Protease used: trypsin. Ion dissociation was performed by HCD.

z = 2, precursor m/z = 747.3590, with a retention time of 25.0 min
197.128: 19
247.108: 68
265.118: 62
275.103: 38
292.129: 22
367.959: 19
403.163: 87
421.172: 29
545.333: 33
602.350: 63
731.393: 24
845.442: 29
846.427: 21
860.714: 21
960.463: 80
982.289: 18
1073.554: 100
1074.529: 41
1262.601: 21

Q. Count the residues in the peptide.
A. Residue count: 13.

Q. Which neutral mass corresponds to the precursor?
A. 1492.703 Da, the result of (m/z minus 1.00728) times 2.

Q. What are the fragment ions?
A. y5 = 545.333, y6 = 602.350, y7 = 731.393, y8 = 845.442, y9 = 960.463, y10 = 1073.554, b3 = 421.172, b2-H2O = 275.103, b3-H2O = 403.163, a2 = 265.118, int YQ = 292.129

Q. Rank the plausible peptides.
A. EYQLDNEGPSTLK, probability 99%

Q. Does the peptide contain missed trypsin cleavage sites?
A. The peptide contains none.